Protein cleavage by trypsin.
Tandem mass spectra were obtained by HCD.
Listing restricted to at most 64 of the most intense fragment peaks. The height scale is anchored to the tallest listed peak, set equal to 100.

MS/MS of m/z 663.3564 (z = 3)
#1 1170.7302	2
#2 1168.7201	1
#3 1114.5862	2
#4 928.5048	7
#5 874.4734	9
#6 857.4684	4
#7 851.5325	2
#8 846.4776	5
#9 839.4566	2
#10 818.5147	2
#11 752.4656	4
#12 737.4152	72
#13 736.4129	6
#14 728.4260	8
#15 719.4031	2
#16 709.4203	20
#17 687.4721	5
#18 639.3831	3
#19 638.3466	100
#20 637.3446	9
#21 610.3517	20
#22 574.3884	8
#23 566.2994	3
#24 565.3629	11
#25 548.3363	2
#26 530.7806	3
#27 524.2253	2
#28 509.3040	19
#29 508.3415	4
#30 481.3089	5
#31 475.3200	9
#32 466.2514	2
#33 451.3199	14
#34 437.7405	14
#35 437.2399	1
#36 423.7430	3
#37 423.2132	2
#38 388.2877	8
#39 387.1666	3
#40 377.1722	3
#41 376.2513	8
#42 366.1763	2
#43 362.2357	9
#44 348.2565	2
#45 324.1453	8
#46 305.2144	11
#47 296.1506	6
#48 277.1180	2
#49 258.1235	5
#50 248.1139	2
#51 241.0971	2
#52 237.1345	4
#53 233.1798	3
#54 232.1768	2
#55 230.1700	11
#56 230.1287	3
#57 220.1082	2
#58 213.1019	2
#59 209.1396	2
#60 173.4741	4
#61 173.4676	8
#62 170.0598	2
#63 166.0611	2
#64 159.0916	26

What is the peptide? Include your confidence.
[+304.2054]-GFEVHWAEYNK[+304.2054]
ID confidence: confident

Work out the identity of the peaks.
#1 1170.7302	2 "?"
#2 1168.7201	1 "?"
#3 1114.5862	2 "y6"
#4 928.5048	7 "y5"
#5 874.4734	9 "b5"
#6 857.4684	4 "y4"
#7 851.5325	2 "?"
#8 846.4776	5 "a5"
#9 839.4566	2 "y4-H2O"
#10 818.5147	2 "?"
#11 752.4656	4 "?"
#12 737.4152	72 "b4"
#13 736.4129	6 "?"
#14 728.4260	8 "y3"
#15 719.4031	2 "b4-H2O"
#16 709.4203	20 "a4"
#17 687.4721	5 "?"
#18 639.3831	3 "?"
#19 638.3466	100 "b3"
#20 637.3446	9 "?"
#21 610.3517	20 "a3"
#22 574.3884	8 "?"
#23 566.2994	3 "b7^2"
#24 565.3629	11 "y2"
#25 548.3363	2 "y2-NH3"
#26 530.7806	3 "b6^2"
#27 524.2253	2 "internal HWAE"
#28 509.3040	19 "b2"
#29 508.3415	4 "?"
#30 481.3089	5 "a2"
#31 475.3200	9 "?"
#32 466.2514	2 "?"
#33 451.3199	14 "y1"
#34 437.7405	14 "b5^2"
#35 437.2399	1 "?"
#36 423.7430	3 "?"
#37 423.2132	2 "internal VHW"
#38 388.2877	8 "?"
#39 387.1666	3 "internal WAE"
#40 377.1722	3 "?"
#41 376.2513	8 "?"
#42 366.1763	2 "internal EVH"
#43 362.2357	9 "b1"
#44 348.2565	2 "?"
#45 324.1453	8 "internal HW"
#46 305.2144	11 "intact tag"
#47 296.1506	6 "internal HW-CO"
#48 277.1180	2 "internal FE"
#49 258.1235	5 "internal WA"
#50 248.1139	2 "?"
#51 241.0971	2 "?"
#52 237.1345	4 "internal VH"
#53 233.1798	3 "?"
#54 232.1768	2 "?"
#55 230.1700	11 "?"
#56 230.1287	3 "internal WA-CO"
#57 220.1082	2 "?"
#58 213.1019	2 "?"
#59 209.1396	2 "internal VH-CO"
#60 173.4741	4 "?"
#61 173.4676	8 "?"
#62 170.0598	2 "?"
#63 166.0611	2 "?"
#64 159.0916	26 "imm W"